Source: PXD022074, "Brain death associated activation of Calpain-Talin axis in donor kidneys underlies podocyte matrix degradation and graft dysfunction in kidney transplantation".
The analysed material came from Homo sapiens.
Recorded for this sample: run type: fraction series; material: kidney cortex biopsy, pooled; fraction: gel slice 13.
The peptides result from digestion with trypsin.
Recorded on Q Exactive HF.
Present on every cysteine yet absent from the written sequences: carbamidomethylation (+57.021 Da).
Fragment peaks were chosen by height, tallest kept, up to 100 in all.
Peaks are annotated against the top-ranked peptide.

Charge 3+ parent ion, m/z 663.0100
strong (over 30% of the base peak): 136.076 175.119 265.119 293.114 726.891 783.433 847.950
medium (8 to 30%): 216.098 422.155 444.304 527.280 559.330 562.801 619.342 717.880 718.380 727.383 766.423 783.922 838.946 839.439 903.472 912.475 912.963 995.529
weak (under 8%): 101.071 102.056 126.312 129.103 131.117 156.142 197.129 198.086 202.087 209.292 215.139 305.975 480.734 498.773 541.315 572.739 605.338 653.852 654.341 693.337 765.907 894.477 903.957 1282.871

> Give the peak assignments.
y1 +R	175.119
y3 +LR	444.304
y4 +D	559.330
y8^2	498.773
y9^2 +G	527.280
y10^2 +A	562.801
y11^2 +L	619.342
y13^2 +QS	726.891
y14^2 +L	783.433
y15^2 +E	847.950
y16^2 +E	912.475
b2 +YE	293.114
b3 +E	422.155
y4-H2O	541.315
y12-H2O^2	653.852
y12-NH3^2	654.341
y13-H2O^2	717.880
y13-NH3^2	718.380
y15-H2O^2	838.946
y15-NH3^2	839.439
y16-H2O^2	903.472
y16-NH3^2	903.957
a2	265.119
internal QS-H2O	198.086
internal QS	216.098
immonium Q	101.071
immonium E	102.056
immonium Y	136.076

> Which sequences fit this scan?
YEELQSLAGKHGDDLRR
How sure: high, 90%

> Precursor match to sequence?
The theoretical m/z is 663.0046, which gives an error of +8.2 ppm.

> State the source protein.
Keratin, type II cytoskeletal 8 (KRT8, P05787), residues 286 to 302.

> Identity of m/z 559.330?
m/z 559.330 corresponds to y4, i.e. the last 4 residues (DLRR), charge 1+.